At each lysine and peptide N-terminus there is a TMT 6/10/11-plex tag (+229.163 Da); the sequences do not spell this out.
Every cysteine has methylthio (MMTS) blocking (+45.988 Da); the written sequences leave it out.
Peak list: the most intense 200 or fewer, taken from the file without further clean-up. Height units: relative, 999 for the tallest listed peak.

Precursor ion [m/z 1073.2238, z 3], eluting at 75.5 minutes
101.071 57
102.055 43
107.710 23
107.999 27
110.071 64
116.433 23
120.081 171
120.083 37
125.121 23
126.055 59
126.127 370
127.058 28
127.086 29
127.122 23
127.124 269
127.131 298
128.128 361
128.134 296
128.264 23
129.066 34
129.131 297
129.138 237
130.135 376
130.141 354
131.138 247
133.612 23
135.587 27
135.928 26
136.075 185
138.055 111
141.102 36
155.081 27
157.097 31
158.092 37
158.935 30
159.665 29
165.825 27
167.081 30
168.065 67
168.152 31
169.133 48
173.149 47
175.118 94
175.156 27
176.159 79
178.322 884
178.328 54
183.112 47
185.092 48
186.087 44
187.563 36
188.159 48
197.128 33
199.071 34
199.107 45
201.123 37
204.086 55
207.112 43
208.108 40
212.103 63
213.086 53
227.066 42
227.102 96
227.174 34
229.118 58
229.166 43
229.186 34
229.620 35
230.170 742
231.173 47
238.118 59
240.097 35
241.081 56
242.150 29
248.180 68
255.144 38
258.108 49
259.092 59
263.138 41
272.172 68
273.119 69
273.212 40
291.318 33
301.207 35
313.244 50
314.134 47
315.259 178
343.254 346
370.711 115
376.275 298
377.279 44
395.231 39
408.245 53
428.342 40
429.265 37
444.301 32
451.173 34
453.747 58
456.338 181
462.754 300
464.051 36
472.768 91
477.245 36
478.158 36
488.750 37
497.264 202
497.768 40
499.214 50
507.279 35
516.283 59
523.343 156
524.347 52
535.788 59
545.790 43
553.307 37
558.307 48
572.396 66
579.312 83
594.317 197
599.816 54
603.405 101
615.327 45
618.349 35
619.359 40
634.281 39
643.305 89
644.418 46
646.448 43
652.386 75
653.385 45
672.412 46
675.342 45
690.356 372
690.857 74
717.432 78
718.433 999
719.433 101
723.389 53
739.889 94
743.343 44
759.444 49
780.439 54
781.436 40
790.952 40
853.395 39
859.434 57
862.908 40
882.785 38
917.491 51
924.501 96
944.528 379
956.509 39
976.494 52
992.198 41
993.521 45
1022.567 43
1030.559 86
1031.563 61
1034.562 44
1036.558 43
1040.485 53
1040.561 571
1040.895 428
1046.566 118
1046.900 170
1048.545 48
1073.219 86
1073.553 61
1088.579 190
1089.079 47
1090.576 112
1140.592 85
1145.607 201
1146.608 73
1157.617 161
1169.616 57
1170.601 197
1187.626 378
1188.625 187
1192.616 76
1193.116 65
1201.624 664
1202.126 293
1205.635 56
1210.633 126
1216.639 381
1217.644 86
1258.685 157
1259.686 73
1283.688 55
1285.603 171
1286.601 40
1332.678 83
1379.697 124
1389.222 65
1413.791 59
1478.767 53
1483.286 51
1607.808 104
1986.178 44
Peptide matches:
1) LLFDPESGQYVEVLLPPS[+79.9663]PSPSRQPR, probability 0.95
PTMs: phosphorylation on S18
Formula: C140[13C]4H227N35[15N]O45P
Calculated monoisotopic mass: 3216.6423 Da
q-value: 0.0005
Protein match: Proline rich basic protein 1 (Prob1, A0A087WR45)
Species: Mus musculus
Precursor neutral mass: 3216.650 Da
What each peak is: 101.071 -> imm(Q), 102.055 -> imm(E), 120.081 -> imm(F), 126.127 -> reporter, 127.122 -> reporter, 127.124 -> reporter, 127.131 -> reporter, 128.128 -> reporter, 128.134 -> reporter, 129.131 -> reporter, 129.138 -> reporter, 130.135 -> reporter, 130.141 -> reporter, 131.138 -> reporter, 136.075 -> imm(Y), 157.097 -> PS-CO internal, 158.092 -> y1-NH3, 167.081 -> PS-H2O internal, 175.118 -> y1, 185.092 -> PS internal, 186.087 -> GQ internal, 199.107 -> PE-CO internal, 201.123 -> VE-CO internal, 213.086 -> DP internal, 227.102 -> PE internal, 227.174 -> LL internal, 229.118 -> VE internal, 230.170 -> cleaved tag, 231.173 -> cleaved tag iso1, 255.144 -> y2-NH3, 263.138 -> YV internal, 272.172 -> y2, 273.119 -> SGQ internal, 314.134 -> PES internal, 315.259 -> a1, 343.254 -> b1, 370.711 -> y6²⁺, 428.342 -> a2, 453.747 -> y8-H2O²⁺, 456.338 -> b2, 462.754 -> y8²⁺, 497.264 -> y9-H3PO4²⁺, 497.768 -> y9-H3PO4²⁺ iso1, 499.214 -> PESGQ internal, 545.790 -> y10-H3PO4²⁺, 594.317 -> y11-H3PO4²⁺, 603.405 -> b3, 643.305 -> y11²⁺, 718.433 -> b4, 719.433 -> b4 iso1, 723.389 -> y6-NH3, 924.501 -> y8, 944.528 -> b6, 993.521 -> y9-H3PO4, 1040.561 -> p-H3PO4³⁺, 1040.895 -> p-H3PO4³⁺ iso1, 1073.219 -> p³⁺, 1073.553 -> p³⁺ iso1, 1088.579 -> b8, 1090.576 -> y10-H3PO4, 1187.626 -> y11-H3PO4, 1188.625 -> y11-H3PO4 iso1, 1201.624 -> y22-H3PO4²⁺, 1202.126 -> y22-H3PO4²⁺ iso1, 1216.639 -> b9, 1217.644 -> b9 iso1, 1285.603 -> y11, 1286.601 -> y11 iso1, 1332.678 -> y24-H3PO4²⁺, 1379.697 -> b10, 1389.222 -> y25-H3PO4²⁺, 1413.791 -> y13-H3PO4, 1478.767 -> b11, 1607.808 -> b12

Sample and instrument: The sample derives from Mus musculus. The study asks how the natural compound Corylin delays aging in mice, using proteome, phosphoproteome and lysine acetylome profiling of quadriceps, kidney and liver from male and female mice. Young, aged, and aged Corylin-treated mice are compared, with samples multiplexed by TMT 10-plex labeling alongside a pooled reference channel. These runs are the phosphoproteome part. The sample: strain: C57BL/6J; material: quadriceps muscle; extract: TiO2 phosphopeptide enrichment (acetyl-lysine flow-through); sex: female; mixed groups: young, aged, aged + Corylin, pooled reference. Protease: trypsin. The spectra were recorded on Orbitrap Fusion Lumos.